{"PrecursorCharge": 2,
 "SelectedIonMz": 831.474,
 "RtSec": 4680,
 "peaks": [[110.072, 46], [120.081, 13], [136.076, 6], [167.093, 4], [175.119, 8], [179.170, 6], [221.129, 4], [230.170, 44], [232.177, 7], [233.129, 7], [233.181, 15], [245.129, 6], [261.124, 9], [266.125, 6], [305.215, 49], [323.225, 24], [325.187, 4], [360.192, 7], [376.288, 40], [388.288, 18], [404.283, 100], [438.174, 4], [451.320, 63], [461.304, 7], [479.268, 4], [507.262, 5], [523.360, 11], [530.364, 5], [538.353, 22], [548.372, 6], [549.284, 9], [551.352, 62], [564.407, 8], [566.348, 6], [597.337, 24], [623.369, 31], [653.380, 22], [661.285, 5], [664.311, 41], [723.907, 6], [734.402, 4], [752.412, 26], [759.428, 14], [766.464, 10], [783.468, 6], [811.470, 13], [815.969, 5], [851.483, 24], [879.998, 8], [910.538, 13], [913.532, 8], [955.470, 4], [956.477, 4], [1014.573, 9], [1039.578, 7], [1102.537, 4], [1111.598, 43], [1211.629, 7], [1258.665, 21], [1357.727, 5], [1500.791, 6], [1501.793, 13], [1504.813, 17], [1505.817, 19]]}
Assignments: {"y1 +K[+304.2071]": 451.320, "y2 +D": 566.348, "y3 +G": 623.369, "y4 +E": 752.412, "y5 +V": 851.483, "y7 +PY": 1111.598, "y8 +F": 1258.665, "b1 +[+304.2071]-V": 404.283, "b2 +F": 551.352, "b4 +PY": 811.470, "b5 +V": 910.538, "b6 +E": 1039.578, "b8 +GD": 1211.629, "y4-H2O": 734.402, "a1": 376.288, "a2": 523.360, "a4": 783.468, "int. PY-CO": 233.129, "int. FP": 245.129, "int. PY": 261.124, "int. PYV": 360.192, "int. FPYV": 507.262, "int. PYVEGD": 661.285, "imm F": 120.081, "imm Y": 136.076, "whole tag": 305.215}
First choice: [+304.2071]-VFPYVEGDK[+304.2071] - 99%
Modified residues: a TMTpro tag on the N-terminus and a TMTpro tag on K9; Calculated mass: 1660.9322 Da; Share of listed intensity explained: 55%; Backbone bonds with an ion: 7 of 8; Source protein: Histone-lysine N-methyltransferase NSD3 (NSD3, Q9BZ95)

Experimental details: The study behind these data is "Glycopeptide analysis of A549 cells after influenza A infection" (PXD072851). The sample: organism: Homo sapiens; influenza A virus; strain: A549; material: cells; fraction: F13. Proteolytic enzyme: trypsin. Precursor fragmentation: HCD.